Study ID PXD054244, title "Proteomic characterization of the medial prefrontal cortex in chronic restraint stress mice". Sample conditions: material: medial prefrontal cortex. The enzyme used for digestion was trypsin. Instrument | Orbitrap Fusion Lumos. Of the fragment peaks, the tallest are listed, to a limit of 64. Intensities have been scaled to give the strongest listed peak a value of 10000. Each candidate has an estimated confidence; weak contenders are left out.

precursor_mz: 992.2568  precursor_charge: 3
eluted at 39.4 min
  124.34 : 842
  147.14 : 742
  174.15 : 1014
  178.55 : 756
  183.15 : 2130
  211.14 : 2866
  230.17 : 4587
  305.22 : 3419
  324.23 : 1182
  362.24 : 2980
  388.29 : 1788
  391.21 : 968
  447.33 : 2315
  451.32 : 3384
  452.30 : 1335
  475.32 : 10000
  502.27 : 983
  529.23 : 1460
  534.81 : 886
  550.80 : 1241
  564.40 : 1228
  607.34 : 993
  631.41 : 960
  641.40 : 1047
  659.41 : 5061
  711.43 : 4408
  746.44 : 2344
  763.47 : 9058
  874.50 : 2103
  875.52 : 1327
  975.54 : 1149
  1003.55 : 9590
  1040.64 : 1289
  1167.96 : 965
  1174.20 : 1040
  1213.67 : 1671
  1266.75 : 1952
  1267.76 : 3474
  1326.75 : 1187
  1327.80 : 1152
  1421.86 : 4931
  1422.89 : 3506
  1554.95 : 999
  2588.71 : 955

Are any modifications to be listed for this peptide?
Yes, a TMTpro tag on the N-terminus, a TMTpro tag on K15 and a TMTpro tag on K19.

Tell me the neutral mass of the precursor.
The expression (m/z − 1.00728) × 3 evaluates to 2973.749 Da.

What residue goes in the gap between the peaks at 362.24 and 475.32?
The separation is 113.08, consistent with leucine or isoleucine (L/I) at residue mass 113.08.

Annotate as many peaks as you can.
y1 = 451.32, y4 = 763.47, y7 = 1421.86, y7(2+) = 711.43, b1 = 362.24, b2 = 475.32, b4 = 659.41, b5 = 746.44, b6 = 874.50, b7 = 1003.55, b9 = 1213.67, b10 = 1326.75, b4-H2O = 641.40, a2 = 447.33, a4 = 631.41, LP-CO internal = 183.15, LP internal = 211.14, PLL internal = 324.23, PSSQE internal = 529.23, tag ion = 305.22

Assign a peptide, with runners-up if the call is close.
(tmtpro)-GLPSSQEPLLQVPEK(tmtpro)PSQK(tmtpro)
Confidence: confident, 99%